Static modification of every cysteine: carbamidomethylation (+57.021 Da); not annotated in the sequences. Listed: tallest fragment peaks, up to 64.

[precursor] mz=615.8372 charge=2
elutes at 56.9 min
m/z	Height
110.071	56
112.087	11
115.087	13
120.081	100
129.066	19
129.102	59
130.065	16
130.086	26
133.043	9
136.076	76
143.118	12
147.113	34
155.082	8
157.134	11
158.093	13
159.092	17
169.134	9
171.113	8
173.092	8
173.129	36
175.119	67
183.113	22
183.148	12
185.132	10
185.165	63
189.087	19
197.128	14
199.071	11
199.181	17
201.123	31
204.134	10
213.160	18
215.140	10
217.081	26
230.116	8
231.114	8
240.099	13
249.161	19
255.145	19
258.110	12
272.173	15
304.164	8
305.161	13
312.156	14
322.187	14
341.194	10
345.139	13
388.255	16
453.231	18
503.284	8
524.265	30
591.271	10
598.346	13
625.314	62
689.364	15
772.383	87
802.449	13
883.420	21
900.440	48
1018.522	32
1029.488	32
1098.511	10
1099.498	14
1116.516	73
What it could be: {"LVSELWDAGIK": "firm, 99%"}
Modified residues: none
Formula: C57H91N13O17
Precursor neutral mass: 1229.660 Da
Interpreted peaks: 147.113 = y(1) | 388.255 = y(4) | 503.284 = y(5) | 689.364 = y(6) | 802.449 = y(7) | 1018.522 = y(9) | 213.160 = b(2) | 129.102 = y(1)-H2O | 130.086 = y(1)-NH3 | 185.165 = a(2) | 159.092 = Imm-W

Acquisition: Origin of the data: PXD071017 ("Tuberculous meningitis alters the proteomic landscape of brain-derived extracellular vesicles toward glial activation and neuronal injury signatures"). Sample organism: Oryctolagus cuniculus. Sample conditions: material: brain-derived extracellular vesicles. Protease: trypsin. MS instrument: Orbitrap Exploris 240.